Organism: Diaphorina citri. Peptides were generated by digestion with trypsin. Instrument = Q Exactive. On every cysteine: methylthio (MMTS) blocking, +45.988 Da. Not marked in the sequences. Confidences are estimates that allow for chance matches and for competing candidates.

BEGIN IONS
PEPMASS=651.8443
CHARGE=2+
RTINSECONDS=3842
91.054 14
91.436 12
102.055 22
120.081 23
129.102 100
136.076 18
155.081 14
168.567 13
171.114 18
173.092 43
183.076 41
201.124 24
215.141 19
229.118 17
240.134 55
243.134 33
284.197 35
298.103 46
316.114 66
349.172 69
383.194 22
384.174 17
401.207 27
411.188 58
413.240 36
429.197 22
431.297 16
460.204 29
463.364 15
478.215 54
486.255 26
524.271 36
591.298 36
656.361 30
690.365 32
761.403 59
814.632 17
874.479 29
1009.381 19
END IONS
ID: EADLLAVIEKDS (confident, 99%)
Modifications: none
Chemical formula: C56H95N13O22
Calculated mass: 1301.6715 Da
Error: +2.0 ppm
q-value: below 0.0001
Order taken from the database: E1-D3, K10-S12
Labelled peaks: a1 (102.06); int(AV) (171.11); a2 (173.09); b2-H2O (183.08); int(DL-CO) (201.12); int(IE-CO) (215.14); int(DL) (229.12); int(IE) (243.13); int(LAV) (284.20); b3-H2O (298.10); b3 (316.11); y3 (349.17); b4-H2O (411.19); int(ADLL) (413.24); b4 (429.20); y4-H2O (460.20); y4 (478.22); int(IEKD) (486.26); b5-H2O (524.27); y5 (591.30); y6 (690.37); y7 (761.40); y8 (874.48)